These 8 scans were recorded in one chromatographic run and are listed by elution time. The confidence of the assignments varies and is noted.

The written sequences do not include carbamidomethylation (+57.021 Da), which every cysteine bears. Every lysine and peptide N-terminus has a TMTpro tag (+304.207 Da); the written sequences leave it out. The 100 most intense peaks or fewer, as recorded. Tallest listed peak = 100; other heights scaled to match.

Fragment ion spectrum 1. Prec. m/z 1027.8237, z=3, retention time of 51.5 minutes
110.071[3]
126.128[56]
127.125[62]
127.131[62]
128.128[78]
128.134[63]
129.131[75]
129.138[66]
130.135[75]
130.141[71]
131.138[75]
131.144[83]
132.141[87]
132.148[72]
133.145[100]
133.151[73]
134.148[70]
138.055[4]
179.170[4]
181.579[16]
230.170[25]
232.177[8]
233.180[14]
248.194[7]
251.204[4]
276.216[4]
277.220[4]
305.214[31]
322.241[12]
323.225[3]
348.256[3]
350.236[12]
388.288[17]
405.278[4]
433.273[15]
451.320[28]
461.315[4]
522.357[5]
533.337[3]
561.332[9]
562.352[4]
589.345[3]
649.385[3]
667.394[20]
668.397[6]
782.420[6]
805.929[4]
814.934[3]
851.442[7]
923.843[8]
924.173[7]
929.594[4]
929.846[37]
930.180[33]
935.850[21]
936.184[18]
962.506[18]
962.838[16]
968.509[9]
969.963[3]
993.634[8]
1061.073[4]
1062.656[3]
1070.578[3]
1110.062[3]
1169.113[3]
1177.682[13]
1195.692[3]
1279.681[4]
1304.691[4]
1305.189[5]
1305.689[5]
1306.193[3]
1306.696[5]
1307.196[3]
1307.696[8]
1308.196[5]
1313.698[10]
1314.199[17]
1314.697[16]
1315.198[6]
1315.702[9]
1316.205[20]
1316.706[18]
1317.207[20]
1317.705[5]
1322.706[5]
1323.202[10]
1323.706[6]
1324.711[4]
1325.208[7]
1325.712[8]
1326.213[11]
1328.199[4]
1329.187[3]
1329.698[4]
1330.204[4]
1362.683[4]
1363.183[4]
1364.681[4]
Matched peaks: none
Peptide call: not identified
Measured neutral mass: 3080.449 Da

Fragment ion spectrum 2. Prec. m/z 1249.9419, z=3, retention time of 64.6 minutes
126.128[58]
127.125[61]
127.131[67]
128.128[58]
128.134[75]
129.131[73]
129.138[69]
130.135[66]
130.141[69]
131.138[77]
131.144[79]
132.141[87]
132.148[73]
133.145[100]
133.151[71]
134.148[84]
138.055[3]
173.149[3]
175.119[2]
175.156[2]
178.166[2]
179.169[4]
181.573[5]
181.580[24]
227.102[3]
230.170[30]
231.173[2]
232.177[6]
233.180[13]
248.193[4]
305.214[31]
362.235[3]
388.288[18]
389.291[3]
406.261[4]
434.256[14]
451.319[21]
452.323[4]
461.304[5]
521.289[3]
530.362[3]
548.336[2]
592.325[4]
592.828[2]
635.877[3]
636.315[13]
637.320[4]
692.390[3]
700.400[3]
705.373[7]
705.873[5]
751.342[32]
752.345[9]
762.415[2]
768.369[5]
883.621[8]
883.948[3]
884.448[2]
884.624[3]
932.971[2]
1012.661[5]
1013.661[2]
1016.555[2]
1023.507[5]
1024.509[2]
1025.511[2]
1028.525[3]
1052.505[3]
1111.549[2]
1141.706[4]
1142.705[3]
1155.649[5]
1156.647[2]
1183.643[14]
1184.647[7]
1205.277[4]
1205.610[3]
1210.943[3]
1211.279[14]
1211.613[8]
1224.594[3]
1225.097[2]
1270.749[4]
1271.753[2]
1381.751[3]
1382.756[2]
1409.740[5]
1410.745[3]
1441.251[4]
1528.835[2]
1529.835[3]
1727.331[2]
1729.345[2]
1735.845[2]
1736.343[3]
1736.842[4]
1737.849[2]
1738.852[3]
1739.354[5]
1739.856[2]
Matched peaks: 133.145 is tag reporter | 132.141 is tag reporter | 134.148 is tag reporter | 131.144 is tag reporter | 131.138 is tag reporter | 128.134 is tag reporter | 129.131 is tag reporter | 132.148 is tag reporter | 133.151 is tag reporter | 129.138 is tag reporter | 130.141 is tag reporter | 127.131 is tag reporter | 130.135 is tag reporter | 127.125 is tag reporter | 126.128 is tag reporter | 128.128 is tag reporter | 305.214 is cleaved tag | 451.319 is y1 | 434.256 is b1 | 1012.661 is y3 | 452.323 is y1 iso1 | 1141.706 is y4 | 406.261 is a1 | 1270.749 is y5 | 700.400 is y6^2+ | 1142.705 is y4 iso1 | 635.877 is y5^2+ | 1271.753 is y5 iso1 | 1013.661 is y3 iso1
Peptide call: EILESSSSDDEECPAEEHEEEKEK (moderate, 75%); or other (very weak, 25%)
Measured neutral mass: 3746.804 Da

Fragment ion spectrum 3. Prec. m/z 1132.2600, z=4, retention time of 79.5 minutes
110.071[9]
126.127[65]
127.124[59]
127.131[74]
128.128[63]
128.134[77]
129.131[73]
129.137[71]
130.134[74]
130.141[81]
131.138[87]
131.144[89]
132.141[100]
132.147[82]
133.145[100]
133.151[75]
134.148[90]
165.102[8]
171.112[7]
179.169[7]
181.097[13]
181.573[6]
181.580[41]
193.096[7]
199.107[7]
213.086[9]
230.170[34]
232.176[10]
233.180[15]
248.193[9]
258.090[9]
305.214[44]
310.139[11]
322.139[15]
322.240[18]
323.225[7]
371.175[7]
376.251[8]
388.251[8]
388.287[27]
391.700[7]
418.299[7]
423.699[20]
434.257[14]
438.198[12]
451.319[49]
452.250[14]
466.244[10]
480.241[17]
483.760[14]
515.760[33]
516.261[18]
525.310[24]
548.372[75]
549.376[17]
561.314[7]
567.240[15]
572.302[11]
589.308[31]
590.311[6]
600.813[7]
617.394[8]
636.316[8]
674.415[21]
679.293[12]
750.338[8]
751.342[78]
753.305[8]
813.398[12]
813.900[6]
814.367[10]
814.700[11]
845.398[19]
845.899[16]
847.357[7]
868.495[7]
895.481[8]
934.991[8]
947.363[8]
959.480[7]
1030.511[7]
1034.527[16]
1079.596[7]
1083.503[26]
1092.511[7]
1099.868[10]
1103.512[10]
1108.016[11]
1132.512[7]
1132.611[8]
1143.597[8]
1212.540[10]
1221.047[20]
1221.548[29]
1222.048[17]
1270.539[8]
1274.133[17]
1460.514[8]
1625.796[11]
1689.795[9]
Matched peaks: 132.141 is tag reporter | 133.145 is tag reporter | 134.148 is tag reporter | 131.144 is tag reporter | 131.138 is tag reporter | 132.147 is tag reporter | 130.141 is tag reporter | 128.134 is tag reporter | 133.151 is tag reporter | 548.372 is y2 | 130.134 is tag reporter | 127.131 is tag reporter | 129.131 is tag reporter | 129.137 is tag reporter | 126.127 is tag reporter | 128.128 is tag reporter | 127.124 is tag reporter | 451.319 is y1 | 305.214 is cleaved tag | 515.760 is b6^2+ | 589.308 is b2 | 1221.548 is y20-98^2+ iso1 | 525.310 is b2-64 | 674.415 is y4-98 | 423.699 is b4^2+ | 1221.047 is y20-98^2+ | 845.398 is b13^2+ | 516.261 is b6^2+ iso1 | 549.376 is y2 iso1 | 1222.048 is y20-98^2+ iso2 | 480.241 is b5^2+ | 845.899 is b13^2+ iso1 | 567.240 is internal PPDQE | 452.250 is b1 | 438.198 is internal PPDQ | 572.302 is b7^2+ | 1625.796 is b13-64 | 310.139 is internal PPD | 110.071 is immonium H | 1689.795 is b13 | 1143.597 is b7 | 895.481 is b5-64 | 617.394 is y3-98 | 1030.511 is b6 | 561.314 is a2 | 1079.596 is b7-64 | 600.813 is b8^2+ | 868.495 is y6-98 | 959.480 is b5 | 371.175 is internal PCL | 590.311 is b2 iso1
Peptide call: M[+15.9949]HPCLALGSTEGDPTVPPDQEGETSCEDDLGHGS[+79.9663]PK isolated at M+1 (strong, 90%)
PTMs: oxidation on M1 and phosphorylation on S34
Theoretical neutral mass: 4524.0054 Da
Backbone bonds with an ion: 10 of 35
Species: Mus musculus
Measured neutral mass: 4525.011 Da (M+1 peak)
Order taken from the database: P3-C4, S9-D13, P14-S34

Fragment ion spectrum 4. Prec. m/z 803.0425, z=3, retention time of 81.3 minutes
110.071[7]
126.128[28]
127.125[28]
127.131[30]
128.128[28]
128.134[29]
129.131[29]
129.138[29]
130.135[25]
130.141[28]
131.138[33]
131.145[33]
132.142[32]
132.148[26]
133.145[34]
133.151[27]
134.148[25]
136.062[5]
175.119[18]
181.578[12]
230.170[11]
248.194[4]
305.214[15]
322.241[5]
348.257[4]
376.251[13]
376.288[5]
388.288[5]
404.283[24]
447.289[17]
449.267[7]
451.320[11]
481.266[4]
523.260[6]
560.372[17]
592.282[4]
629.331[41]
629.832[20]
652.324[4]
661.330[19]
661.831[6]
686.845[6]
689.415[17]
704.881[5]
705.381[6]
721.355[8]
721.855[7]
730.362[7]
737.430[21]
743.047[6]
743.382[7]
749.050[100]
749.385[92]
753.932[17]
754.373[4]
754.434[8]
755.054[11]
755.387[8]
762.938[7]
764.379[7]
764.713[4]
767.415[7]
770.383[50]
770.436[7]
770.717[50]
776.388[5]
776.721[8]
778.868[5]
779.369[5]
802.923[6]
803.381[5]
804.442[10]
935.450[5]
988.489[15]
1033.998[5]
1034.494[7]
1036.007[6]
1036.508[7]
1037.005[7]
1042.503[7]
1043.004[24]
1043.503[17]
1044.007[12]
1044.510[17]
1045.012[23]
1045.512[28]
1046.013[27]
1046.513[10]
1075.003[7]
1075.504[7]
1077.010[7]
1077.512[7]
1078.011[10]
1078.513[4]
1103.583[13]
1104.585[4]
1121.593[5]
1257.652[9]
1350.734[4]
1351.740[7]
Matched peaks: 770.383 is parent-98^3+ | 770.717 is parent-98^3+ iso1 | 629.331 is y11-64^2+ | 133.145 is tag reporter | 131.145 is tag reporter | 131.138 is tag reporter | 132.142 is tag reporter | 127.131 is tag reporter | 129.138 is tag reporter | 128.134 is tag reporter | 129.131 is tag reporter | 126.128 is tag reporter | 128.128 is tag reporter | 130.141 is tag reporter | 127.125 is tag reporter | 133.151 is tag reporter | 132.148 is tag reporter | 134.148 is tag reporter | 130.135 is tag reporter | 629.832 is y11-64^2+ iso1 | 661.330 is y11^2+ | 175.119 is y1 | 689.415 is b4 | 560.372 is b3 | 447.289 is b2 | 305.214 is cleaved tag | 988.489 is b7-98 | 376.251 is b1 | 1257.652 is y11-64 | 449.267 is y7-64^2+ | 661.831 is y11^2+ iso1 | 348.257 is a1 | 652.324 is y11-18^2+ | 481.266 is y7^2+
Peptide call: AALEDS[+79.9663]N[+0.9840]GSSELQEIM[+15.9949]RR (strong, 90%)
PTMs: phosphorylation on S6, deamidation on N7 and oxidation on M16
Theoretical neutral mass: 2406.1059 Da
Backbone bonds with an ion: 7 of 17
Species: Mus musculus
Measured neutral mass: 2406.106 Da
Order taken from the database: D5-N7, G8-E11, L12-R17

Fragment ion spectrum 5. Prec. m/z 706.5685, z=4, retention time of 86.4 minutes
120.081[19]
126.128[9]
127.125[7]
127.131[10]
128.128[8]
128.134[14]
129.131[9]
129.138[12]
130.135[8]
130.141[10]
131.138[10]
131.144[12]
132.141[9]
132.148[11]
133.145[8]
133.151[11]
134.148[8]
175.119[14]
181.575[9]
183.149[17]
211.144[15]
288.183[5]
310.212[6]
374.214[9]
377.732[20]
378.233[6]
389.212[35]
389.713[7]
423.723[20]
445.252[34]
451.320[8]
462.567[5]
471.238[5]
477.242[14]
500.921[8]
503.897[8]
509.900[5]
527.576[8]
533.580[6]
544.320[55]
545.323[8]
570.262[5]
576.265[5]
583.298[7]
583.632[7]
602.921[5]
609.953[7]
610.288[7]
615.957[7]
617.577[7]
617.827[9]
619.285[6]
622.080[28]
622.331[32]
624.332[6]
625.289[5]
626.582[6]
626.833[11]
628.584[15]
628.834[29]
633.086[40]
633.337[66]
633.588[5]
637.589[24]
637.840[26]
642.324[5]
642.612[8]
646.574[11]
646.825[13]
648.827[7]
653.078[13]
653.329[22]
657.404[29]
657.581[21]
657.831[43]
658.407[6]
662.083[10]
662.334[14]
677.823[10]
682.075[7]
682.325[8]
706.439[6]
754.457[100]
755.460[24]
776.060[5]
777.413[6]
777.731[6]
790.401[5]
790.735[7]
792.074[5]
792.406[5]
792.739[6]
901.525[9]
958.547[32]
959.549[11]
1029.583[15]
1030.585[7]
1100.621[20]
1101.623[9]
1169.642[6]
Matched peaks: 754.457 is y7 | 544.320 is y5 | 389.212 is b4^2+ | 445.252 is y4 | 958.547 is y9 | 657.404 is y6 | 755.460 is y7 iso1 | 377.732 is y7^2+ | 423.723 is b5-98^2+ | 1100.621 is y11 | 120.081 is immonium F | 1029.583 is y10 | 175.119 is y1 | 128.134 is tag reporter | 131.144 is tag reporter | 129.138 is tag reporter | 132.148 is tag reporter | 133.151 is tag reporter | 959.549 is y9 iso1 | 130.141 is tag reporter | 131.138 is tag reporter | 127.131 is tag reporter | 132.141 is tag reporter | 126.128 is tag reporter | 129.131 is tag reporter | 901.525 is y8 | 374.214 is y3 | 1101.623 is y11 iso1 | 130.135 is tag reporter | 545.323 is y5 iso1 | 134.148 is tag reporter | 133.145 is tag reporter | 682.325 is parent-98^4+ iso1 | 128.128 is tag reporter | 682.075 is parent-98^4+ | 1030.585 is y10 iso1 | 389.713 is b4^2+ iso1 | 127.125 is tag reporter | 310.212 is internal PLV | 1169.642 is y12-98 | 658.407 is y6 iso1 | 777.413 is b4 | 378.233 is y7^2+ iso1 | 288.183 is b2^2+
Peptide call: NRSDS[+79.9663]STS[+79.9663]RTS[+79.9663]AAGFPLVAAQR (very weak, 35%); or NRSDS[+79.9663]STSRT[+79.9663]S[+79.9663]AAGFPLVAAQR (very weak, 20%); or NRSDS[+79.9663]ST[+79.9663]SRTS[+79.9663]AAGFPLVAAQR (very weak, 15%); or NRSDS[+79.9663]STS[+79.9663]RT[+79.9663]SAAGFPLVAAQR (very weak, 5%); or other (very weak, 25%)
Measured neutral mass: 2822.245 Da

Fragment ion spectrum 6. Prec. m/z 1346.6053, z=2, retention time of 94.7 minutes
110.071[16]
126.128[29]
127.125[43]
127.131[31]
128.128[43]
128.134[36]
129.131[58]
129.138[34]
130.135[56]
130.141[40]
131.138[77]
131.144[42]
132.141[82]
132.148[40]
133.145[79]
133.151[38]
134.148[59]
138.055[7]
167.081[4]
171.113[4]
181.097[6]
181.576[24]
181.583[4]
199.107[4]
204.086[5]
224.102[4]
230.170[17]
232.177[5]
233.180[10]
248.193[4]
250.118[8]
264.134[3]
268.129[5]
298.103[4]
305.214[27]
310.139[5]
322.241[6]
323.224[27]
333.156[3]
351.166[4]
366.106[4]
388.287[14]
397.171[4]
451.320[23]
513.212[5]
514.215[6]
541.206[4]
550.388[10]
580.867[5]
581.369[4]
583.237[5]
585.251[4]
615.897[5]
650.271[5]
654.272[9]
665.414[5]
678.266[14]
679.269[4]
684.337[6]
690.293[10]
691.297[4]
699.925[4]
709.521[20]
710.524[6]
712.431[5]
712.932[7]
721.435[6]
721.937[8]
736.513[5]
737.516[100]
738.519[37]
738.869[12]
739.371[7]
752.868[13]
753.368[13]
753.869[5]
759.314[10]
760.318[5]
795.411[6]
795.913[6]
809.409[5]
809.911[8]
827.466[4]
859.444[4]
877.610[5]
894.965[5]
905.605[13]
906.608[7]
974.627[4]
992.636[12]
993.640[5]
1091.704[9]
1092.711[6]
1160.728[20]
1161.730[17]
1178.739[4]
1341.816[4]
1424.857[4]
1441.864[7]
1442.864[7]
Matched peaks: 737.516 is b1 | 132.141 is tag reporter | 133.145 is tag reporter | 131.138 is tag reporter | 134.148 is tag reporter | 129.131 is tag reporter | 130.135 is tag reporter | 127.125 is tag reporter | 128.128 is tag reporter | 131.144 is tag reporter | 132.148 is tag reporter | 130.141 is tag reporter | 133.151 is tag reporter | 738.519 is b1 iso1 | 128.134 is tag reporter | 129.138 is tag reporter | 127.131 is tag reporter | 126.128 is tag reporter | 305.214 is cleaved tag | 1160.728 is b6-98 | 709.521 is a1 | 1161.730 is b6-98 iso1 | 905.605 is b3 | 992.636 is b4 | 759.314 is y8-98 | 690.293 is y7 | 1091.704 is b5 | 906.608 is b3 iso1 | 514.215 is internal PTEGE | 710.524 is a1 iso1 | 1092.711 is b5 iso1 | 877.610 is a3 | 993.640 is b4 iso1 | 760.318 is y8-98 iso1 | 691.297 is y7 iso1 | 974.627 is b4-18 | 366.106 is internal S[+79.9663]PT | 585.251 is internal PTEGEA
Peptide call: KPASVS[+79.9663]PTT[+79.9663]PTS[+79.9663]PTEGEAS (weak, 60%); or KPASVSPT[+79.9663]T[+79.9663]PTS[+79.9663]PTEGEAS (very weak, 10%); or KPASVS[+79.9663]PT[+79.9663]TPTS[+79.9663]PTEGEAS (very weak, 5%); or other (very weak, 25%)
Measured neutral mass: 2691.196 Da

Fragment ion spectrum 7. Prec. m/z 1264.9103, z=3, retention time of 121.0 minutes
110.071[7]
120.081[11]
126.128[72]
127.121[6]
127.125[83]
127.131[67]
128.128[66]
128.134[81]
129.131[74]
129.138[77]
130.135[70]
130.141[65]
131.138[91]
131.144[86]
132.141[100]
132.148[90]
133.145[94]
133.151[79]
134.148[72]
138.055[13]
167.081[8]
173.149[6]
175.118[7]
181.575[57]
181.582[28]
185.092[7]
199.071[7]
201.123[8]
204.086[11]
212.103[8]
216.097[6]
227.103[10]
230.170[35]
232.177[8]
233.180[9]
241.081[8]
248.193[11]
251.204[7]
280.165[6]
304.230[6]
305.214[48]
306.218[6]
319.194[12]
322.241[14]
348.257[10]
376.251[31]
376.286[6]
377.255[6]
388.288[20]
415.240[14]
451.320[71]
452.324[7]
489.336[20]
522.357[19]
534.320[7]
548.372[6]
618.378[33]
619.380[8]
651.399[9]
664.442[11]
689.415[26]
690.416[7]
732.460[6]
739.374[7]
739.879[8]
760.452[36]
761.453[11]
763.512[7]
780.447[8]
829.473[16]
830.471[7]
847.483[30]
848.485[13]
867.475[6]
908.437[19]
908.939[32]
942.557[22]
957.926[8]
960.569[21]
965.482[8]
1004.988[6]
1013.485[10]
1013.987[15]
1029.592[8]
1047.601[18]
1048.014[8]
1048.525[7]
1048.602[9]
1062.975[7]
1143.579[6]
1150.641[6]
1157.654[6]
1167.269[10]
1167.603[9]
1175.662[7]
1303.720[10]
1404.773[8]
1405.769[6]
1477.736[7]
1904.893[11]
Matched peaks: 132.141 is tag reporter | 133.145 is tag reporter | 131.138 is tag reporter | 132.148 is tag reporter | 131.144 is tag reporter | 127.125 is tag reporter | 128.134 is tag reporter | 133.151 is tag reporter | 129.138 is tag reporter | 129.131 is tag reporter | 126.128 is tag reporter | 134.148 is tag reporter | 451.320 is y1 | 130.135 is tag reporter | 127.131 is tag reporter | 128.128 is tag reporter | 130.141 is tag reporter | 305.214 is cleaved tag | 760.452 is b5 | 618.378 is b3 | 376.251 is b1 | 847.483 is b6 | 689.415 is b4 | 942.557 is b7-18 | 960.569 is b7 | 489.336 is b2 | 1047.601 is b8 | 829.473 is b6-18 | 848.485 is b6 iso1 | 664.442 is y3 | 761.453 is b5 iso1 | 348.257 is a1 | 1303.720 is b10 | 1048.602 is b8 iso1 | 1029.592 is b8-18 | 739.879 is y10-98^2+ iso1 | 619.380 is b3 iso1 | 1404.773 is b11 | 690.416 is b4 iso1 | 830.471 is b6-18 iso1 | 739.374 is y10-98^2+ | 763.512 is y4 | 1477.736 is y10-98 | 1175.662 is b9 | 452.324 is y1 iso1 | 127.121 is tag reporter | 1157.654 is b9-18 | 1150.641 is y7 | 732.460 is a5 | 1405.769 is b11 iso1 | 306.218 is cleaved tag iso1 | 377.255 is b1 iso1
Peptide call: ALEAASLSQQTPS[+79.9663]LPGS[+79.9663]DS[+79.9663]EEEEEVGRK (moderate, 75%); or ALEAASLSQQT[+79.9663]PSLPGS[+79.9663]DS[+79.9663]EEEEEVGRK (very weak, 15%)
Species: Mus musculus
Measured neutral mass: 3791.709 Da

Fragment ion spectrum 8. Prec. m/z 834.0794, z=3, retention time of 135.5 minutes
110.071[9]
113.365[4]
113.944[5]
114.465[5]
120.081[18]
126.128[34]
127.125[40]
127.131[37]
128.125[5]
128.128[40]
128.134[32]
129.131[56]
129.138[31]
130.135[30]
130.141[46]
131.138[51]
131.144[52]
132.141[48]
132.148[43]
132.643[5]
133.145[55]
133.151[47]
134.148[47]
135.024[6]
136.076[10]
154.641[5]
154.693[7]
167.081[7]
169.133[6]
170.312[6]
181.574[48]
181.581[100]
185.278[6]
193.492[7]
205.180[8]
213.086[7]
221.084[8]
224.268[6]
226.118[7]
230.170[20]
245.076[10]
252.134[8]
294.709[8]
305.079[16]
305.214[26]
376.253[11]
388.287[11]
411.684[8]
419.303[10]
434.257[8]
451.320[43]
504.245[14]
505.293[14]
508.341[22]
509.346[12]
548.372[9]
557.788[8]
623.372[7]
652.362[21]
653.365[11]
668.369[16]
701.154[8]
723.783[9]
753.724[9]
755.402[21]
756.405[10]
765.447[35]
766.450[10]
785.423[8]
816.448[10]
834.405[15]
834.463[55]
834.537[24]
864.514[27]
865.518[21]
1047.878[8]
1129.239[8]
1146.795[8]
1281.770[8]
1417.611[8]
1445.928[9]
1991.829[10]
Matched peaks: 129.131 is tag reporter | 133.145 is tag reporter | 131.144 is tag reporter | 131.138 is tag reporter | 132.141 is tag reporter | 134.148 is tag reporter | 133.151 is tag reporter | 130.141 is tag reporter | 451.320 is y1 | 132.148 is tag reporter | 128.128 is tag reporter | 127.125 is tag reporter | 127.131 is tag reporter | 765.447 is b4 | 126.128 is tag reporter | 128.134 is tag reporter | 129.138 is tag reporter | 130.135 is tag reporter | 864.514 is b5 | 305.214 is cleaved tag | 508.341 is y2 | 652.362 is b3 | 755.402 is y4 | 865.518 is b5 iso1 | 120.081 is immonium F | 668.369 is y3 | 505.293 is b2 | 509.346 is y2 iso1 | 653.365 is b3 iso1 | 766.450 is b4 iso1 | 756.405 is y4 iso1 | 434.257 is b1 | 128.125 is tag reporter
Peptide call: EAFLVLS[+79.9663]DEEDLSCGK (very strong, 98%)
PTMs: phosphorylation on S7
Theoretical neutral mass: 2499.2101 Da
Backbone bonds with an ion: 9 of 15
Species: Mus musculus
Measured neutral mass: 2499.216 Da
Order taken from the database: L6-L12

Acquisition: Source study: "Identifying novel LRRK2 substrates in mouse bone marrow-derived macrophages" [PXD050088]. Organism(s): Mus musculus. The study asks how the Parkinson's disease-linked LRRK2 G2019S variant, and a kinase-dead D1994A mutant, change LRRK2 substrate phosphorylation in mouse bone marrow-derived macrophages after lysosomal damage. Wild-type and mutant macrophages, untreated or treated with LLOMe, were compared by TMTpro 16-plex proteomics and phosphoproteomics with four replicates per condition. For digestion, trypsin was used. The measurements used Orbitrap Eclipse as the mass spectrometer and HCD for fragmentation.